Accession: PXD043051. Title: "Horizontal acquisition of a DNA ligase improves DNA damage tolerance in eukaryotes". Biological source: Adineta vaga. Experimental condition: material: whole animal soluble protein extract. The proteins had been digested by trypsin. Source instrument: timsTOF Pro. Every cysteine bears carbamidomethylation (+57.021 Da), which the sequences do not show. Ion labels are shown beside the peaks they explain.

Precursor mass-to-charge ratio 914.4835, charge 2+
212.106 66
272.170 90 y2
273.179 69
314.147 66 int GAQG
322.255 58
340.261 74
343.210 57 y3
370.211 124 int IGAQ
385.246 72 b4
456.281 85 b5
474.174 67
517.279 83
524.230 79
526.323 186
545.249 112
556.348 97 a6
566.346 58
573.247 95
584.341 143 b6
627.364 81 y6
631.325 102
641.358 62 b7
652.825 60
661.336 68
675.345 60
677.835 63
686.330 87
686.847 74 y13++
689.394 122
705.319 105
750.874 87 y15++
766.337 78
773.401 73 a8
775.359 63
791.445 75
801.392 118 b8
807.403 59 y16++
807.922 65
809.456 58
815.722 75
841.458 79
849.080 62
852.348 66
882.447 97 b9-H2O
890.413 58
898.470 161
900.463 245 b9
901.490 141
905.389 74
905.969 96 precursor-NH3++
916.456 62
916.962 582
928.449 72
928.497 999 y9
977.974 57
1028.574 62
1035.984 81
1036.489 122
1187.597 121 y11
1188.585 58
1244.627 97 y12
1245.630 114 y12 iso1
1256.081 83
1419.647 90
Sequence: LTIGAQGCVPGFANVAPR [99%]
Modified residues: only the fixed ones; Chemical formula: C80H130N24O23S; Calculated mass: 1826.9461 Da; Mass error: +3.4 ppm; Backbone bonds with an ion: 11 of 17; Measured neutral mass: 1826.952 Da; Order not shown by the fragments: L1-T2, P10-F12, A13-V15, P17-R18